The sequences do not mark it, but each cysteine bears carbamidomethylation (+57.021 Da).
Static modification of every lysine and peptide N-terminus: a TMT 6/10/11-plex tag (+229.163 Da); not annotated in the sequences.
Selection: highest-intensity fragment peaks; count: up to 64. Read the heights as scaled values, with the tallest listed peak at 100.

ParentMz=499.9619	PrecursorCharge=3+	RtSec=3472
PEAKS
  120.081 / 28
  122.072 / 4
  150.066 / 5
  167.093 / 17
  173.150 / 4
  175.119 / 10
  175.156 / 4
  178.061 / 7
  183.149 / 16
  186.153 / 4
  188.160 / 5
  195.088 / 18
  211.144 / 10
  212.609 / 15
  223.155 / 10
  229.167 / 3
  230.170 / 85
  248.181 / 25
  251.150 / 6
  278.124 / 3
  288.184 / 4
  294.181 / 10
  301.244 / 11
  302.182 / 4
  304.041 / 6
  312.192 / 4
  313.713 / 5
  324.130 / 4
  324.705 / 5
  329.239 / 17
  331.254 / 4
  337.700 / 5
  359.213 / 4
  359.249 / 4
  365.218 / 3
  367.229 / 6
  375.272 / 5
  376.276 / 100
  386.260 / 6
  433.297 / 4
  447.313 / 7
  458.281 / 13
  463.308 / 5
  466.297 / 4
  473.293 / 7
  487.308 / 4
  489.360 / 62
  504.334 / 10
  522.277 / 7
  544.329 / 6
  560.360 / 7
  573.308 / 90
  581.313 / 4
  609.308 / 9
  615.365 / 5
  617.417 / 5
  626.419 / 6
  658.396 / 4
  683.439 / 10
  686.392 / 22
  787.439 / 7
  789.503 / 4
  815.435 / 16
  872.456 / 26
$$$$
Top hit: VEDLEGHIK [0.99]
Mods: only the fixed ones; Formula: C61[13C]8H114N14[15N]2O20; Monoisotopic mass: 1496.8604 Da; Precursor error: +2.3 ppm; Bonds covered: 8 of 8; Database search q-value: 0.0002; Protein match: Early endosome antigen 1 (Eea1, Q8BL66); Residues: 725-733; Species: Mus musculus; Measured neutral mass: 1496.864 Da; Residues whose order the peaks leave open: none
Ions assigned: internal-GH-CO 167.093, internal-GH 195.088, internal-HI-CO 223.155, whole tag 230.170, internal-HI 251.150, a_1 301.244, y_3^2 313.713, internal-EGH 324.130, b_1 329.239, y_1-NH3 359.249, y_1 376.276, b_2 458.281, y_2 489.360, b_3 573.308, y_3 626.419, a_4 658.396, y_4 683.439, b_4 686.392, a_5 787.439, b_5 815.435, b_6 872.456

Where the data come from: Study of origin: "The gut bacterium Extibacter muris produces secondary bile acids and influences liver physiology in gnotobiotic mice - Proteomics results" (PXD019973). Sample species: Mus musculus. Sample conditions: material: liver. Proteins were subjected to digestion with trypsin. Source instrument: Q Exactive HF.